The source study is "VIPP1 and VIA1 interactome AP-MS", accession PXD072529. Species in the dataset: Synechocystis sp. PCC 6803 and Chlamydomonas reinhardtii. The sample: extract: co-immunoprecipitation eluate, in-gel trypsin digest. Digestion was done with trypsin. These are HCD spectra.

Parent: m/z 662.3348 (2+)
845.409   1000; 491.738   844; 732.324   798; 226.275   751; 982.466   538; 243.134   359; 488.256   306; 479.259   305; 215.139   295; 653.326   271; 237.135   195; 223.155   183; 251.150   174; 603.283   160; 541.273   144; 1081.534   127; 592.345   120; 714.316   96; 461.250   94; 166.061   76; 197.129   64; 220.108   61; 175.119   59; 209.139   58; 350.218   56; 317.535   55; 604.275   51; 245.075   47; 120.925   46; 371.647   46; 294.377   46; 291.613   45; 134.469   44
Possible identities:
  EIVHIEDAAGNR [almost certain, 99%]
PTMs: none; Calculated mass: 1322.6579 Da; Intensity explained: 83%; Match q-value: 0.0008; Species: Chlamydomonas reinhardtii; Measured neutral mass: 1322.655 Da; Residues whose order the peaks leave open: E1-I2, A8-N11
Peak annotations: 175.119 -> y1; 209.139 -> int. VH-CO; 215.139 -> a2; 223.155 -> int. HI-CO; 237.135 -> int. VH; 243.134 -> b2; 245.075 -> int. ED; 251.150 -> int. HI; 350.218 -> int. IVH; 461.250 -> b4-H2O; 479.259 -> b4; 488.256 -> y5; 491.738 -> y9(2+); 541.273 -> y10(2+); 592.345 -> b5; 603.283 -> y6; 653.326 -> p-H2O(2+); 714.316 -> y7-H2O; 732.324 -> y7; 845.409 -> y8; 982.466 -> y9; 1081.534 -> y10